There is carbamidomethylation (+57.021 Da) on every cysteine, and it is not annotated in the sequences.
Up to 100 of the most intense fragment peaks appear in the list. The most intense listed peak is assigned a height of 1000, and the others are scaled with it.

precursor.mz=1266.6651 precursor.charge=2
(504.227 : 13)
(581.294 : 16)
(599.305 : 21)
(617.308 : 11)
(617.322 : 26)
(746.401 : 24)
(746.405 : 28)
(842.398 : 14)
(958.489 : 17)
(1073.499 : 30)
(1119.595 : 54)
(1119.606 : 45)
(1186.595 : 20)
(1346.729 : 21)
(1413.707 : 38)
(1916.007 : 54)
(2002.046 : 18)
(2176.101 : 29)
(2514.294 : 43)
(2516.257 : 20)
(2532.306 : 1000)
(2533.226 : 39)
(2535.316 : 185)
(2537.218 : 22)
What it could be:
#1 IELSSSPQ[Deamidated]TEINLPYITATATGPK, probability 0.55
#2 none of these, probability 0.45
Matched peaks: b6-H2O+ (599.31); b6+ (617.31); y8+ (746.41); y18++ (958.49); b10+ (1073.50); y11+ (1119.61); b11+ (1186.60); y13+ (1346.73); b13+ (1413.71); y18+ (1916.01); p+ (2532.31)

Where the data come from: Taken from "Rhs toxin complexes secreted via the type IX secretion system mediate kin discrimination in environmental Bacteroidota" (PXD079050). The sample was sourced from Chryseobacterium nematophagum. The sample: material: culture supernatant (secreted proteins); time: overnight culture; extract: TCA precipitation. Digest: trypsin. Acquired on timsTOF HT.